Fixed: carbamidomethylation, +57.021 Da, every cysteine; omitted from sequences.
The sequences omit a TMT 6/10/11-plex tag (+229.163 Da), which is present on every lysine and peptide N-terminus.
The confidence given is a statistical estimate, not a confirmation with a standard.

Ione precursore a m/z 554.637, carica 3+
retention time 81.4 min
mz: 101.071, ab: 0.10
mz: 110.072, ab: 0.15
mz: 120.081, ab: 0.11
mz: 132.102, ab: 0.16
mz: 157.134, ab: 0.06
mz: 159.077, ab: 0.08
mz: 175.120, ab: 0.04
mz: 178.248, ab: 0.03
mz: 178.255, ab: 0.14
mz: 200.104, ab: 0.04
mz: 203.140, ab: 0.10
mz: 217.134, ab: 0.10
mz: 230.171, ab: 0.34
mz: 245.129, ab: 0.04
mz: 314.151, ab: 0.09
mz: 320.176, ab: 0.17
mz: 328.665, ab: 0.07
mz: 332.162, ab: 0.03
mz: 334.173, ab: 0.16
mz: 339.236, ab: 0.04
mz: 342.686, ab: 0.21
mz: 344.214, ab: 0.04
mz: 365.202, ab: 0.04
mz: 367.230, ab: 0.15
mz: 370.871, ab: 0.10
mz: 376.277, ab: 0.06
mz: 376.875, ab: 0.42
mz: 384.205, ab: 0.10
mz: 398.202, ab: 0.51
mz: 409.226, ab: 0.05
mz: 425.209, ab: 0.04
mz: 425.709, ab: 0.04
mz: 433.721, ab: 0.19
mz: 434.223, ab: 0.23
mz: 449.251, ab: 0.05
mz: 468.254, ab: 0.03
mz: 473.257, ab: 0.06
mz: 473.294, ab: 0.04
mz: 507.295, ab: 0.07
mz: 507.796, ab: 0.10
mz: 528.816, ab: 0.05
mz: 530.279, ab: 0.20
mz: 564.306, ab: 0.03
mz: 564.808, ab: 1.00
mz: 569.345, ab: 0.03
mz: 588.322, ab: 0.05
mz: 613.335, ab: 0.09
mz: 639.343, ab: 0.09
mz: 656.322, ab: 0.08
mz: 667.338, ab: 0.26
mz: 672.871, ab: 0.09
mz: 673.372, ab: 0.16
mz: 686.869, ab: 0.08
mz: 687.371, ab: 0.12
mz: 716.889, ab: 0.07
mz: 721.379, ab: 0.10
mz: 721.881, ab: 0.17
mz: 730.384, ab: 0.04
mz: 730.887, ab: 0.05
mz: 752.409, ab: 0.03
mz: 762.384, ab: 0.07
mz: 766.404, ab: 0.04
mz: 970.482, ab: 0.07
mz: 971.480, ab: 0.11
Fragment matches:
132.10,y1
203.14,y2
367.23,b1
656.32,b4
328.67,b4^2
507.30,b5^2
564.81,b6^2
613.34,b7^2
686.87,b8^2
730.38,b9^2
721.38,b9-H2O^2
339.24,a1
314.15,PFS-H2O internal
332.16,PFS internal
588.32,DKD internal
110.07,imm H
120.08,imm F
230.17,intact tag
687.37,b8^2 iso1
730.89,b9^2 iso1
Likeliest peptide: HSSDKDPFSAL (almost certain)
Mods: only the fixed ones | Chemical formula: C68[13C]8H118N16[15N]2O23 | Calculated mass: 1660.8826 Da | Explained intensity: 38% | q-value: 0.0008 | Organism: Desulfitobacterium hafniense

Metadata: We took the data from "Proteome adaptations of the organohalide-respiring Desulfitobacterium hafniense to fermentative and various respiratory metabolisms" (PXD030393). The sample was taken from Desulfitobacterium hafniense DCB-2. Proteolysis: trypsin. Instrument: Orbitrap Fusion Lumos (fragmentation by HCD).